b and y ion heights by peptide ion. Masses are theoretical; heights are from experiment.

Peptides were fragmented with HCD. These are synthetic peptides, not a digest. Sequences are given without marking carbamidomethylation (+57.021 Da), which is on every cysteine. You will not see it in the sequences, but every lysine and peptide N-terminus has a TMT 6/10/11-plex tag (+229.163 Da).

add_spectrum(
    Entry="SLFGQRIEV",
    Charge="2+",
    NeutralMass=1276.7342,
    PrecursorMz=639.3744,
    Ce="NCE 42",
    masses=[118.086,247.129,317.202,360.213,430.286,459.772,481.277,516.314,577.355,580.835,634.376,644.373,701.394,762.435,848.462,961.547],
    heights=[5,3,79,2,100,51,2,19,98,21,55,5,15,33,20,17],
    ion=["y1","y2","b1","y3","b2","b6++","y8++","y4","b3","b8++","b4","y5","y6","b5","y7","y8"]
)

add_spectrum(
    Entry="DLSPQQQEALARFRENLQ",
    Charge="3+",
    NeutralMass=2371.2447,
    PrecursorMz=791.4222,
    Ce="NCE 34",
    masses=[147.076,260.160,345.197,458.281,481.762,545.313,573.823,609.341,659.347,737.892,770.425,783.925,801.921,806.416,857.460,898.483,914.477,957.993,1014.535,1155.584],
    heights=[21,7,45,28,2,100,2,22,6,4,39,8,5,10,3,16,22,16,39,6],
    ion=["y1","y2","b1","b2","y7++","b3","y9++","y10++","y5","y12++","b5","b12++","y13++","y6","b13++","b6","y15++","y16++","y17++","b8"]
)

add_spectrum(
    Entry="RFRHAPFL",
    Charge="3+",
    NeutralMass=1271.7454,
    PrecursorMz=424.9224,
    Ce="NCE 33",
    masses=[132.102,193.639,267.173,279.170,345.224,376.223,413.754,449.272,497.798,571.333,689.441],
    heights=[100,10,15,45,75,40,80,95,50,70,20],
    ion=["y1","b1++","b2++","y2","b3++","y3","b4++","b5++","b6++","b7++","b3"]
)

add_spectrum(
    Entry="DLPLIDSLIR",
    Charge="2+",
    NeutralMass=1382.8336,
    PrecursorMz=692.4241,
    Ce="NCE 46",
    masses=[175.119,288.203,345.197,401.287,458.281,488.319,555.334,603.346,668.418,716.430,781.502,829.514,896.529,926.567,983.561,1039.651],
    heights=[50,6,100,4,44,63,14,5,44,3,6,3,16,13,6,15],
    ion=["y1","y2","b1","y3","b2","y4","b3","y5","b4","y6","b5","y7","b6","y8","b7","y9"]
)

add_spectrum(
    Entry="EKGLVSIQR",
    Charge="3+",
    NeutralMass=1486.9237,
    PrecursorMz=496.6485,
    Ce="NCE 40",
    masses=[175.119,303.178,358.227,358.739,359.213,387.250,416.262,443.792,493.326,503.294,536.842,565.366,593.384,602.362,657.413,715.446,716.471,772.468,886.576,985.645,1072.677],
    heights=[100,8,2,6,18,21,6,75,64,18,98,17,11,16,20,6,4,21,5,4,7],
    ion=["y1","y2","y6++","b2++","b1","b3++","y3","b4++","b5++","y4","b6++","y8++","b7++","y5","b8++","y6","b2","y7","b4","b5","b6"]
)

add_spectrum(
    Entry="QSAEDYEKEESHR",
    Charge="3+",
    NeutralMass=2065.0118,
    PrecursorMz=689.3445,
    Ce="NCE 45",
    masses=[175.119,312.178,358.229,399.210,445.261,507.780,516.298,528.253,645.341,653.833,657.295,705.369,760.367,769.891,834.412,854.902,923.431],
    heights=[100,10,33,29,23,4,12,19,16,12,9,4,48,5,5,4,8],
    ion=["y1","y2","b1","y3","b2","y6++","b3","y4","b4","y8++","y5","b8++","b5","b9++","b10++","y12++","b6"]
)

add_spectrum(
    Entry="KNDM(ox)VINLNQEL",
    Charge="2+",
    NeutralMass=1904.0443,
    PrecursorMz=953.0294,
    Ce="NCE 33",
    masses=[132.102,261.145,389.203,503.246,587.428,588.347,616.330,645.368,701.471,701.910,730.373,758.932,816.498,822.961,843.457,887.482,963.533,1062.602,1175.686,1289.729,1402.813,1516.856],
    heights=[11,2,12,11,15,42,3,100,6,56,4,58,46,40,1,35,9,15,19,14,8,4],
    ion=["y1","y2","y3","y4","b1","b6++","y5","b7++","b2","b8++","y6","b9++","b3","b10++","y7","b11++","b4","b5","b6","b7","b8","b9"]
)

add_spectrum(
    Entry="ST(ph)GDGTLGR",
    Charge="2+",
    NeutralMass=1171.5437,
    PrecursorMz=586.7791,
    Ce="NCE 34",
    masses=[175.119,232.140,317.202,345.224,446.272,498.216,503.294,618.321,670.265,675.342,828.334],
    heights=[40,9,11,5,5,28,100,7,30,74,4],
    ion=["y1","y2","b1","y3","y4","b2","y5","y6","b4","y7","b6"]
)

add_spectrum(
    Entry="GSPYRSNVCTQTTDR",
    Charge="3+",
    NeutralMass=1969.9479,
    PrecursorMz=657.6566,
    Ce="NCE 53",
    masses=[175.119,287.192,290.146,374.224,391.194,395.724,471.276,492.241,496.262,545.796,620.300,625.811,634.340,721.348,881.378,980.447,1181.521],
    heights=[100,19,8,89,6,5,2,6,23,4,4,1,13,4,3,1,1],
    ion=["y1","b1","y2","b2","y3","b5++","b3","y4","b7++","b8++","y5","b9++","b4","y6","y7","y8","y10"]
)

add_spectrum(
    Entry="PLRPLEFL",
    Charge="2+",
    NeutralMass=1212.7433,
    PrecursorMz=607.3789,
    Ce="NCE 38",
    masses=[132.102,279.170,347.234,403.776,408.213,440.307,468.297,541.832,596.408,618.350,774.451,806.545,887.535,935.588,1082.656],
    heights=[17,45,3,13,3,19,100,39,15,16,6,3,8,16,3],
    ion=["y1","y2","b4++","b5++","y3","b2","b6++","b7++","b3","y5","y6","b5","y7","b6","b7"]
)

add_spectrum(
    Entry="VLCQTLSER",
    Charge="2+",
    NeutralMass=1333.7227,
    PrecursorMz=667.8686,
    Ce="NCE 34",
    masses=[175.119,304.162,329.239,391.194,442.323,504.278,602.353,605.325,730.412,733.384,831.460,893.415,944.544,1006.499,1031.576,1160.618],
    heights=[100,9,94,11,42,8,24,13,33,12,47,36,30,84,19,33],
    ion=["y1","y2","b1","y3","b2","y4","b3","y5","b4","y6","b5","y7","b6","y8","b7","b8"]
)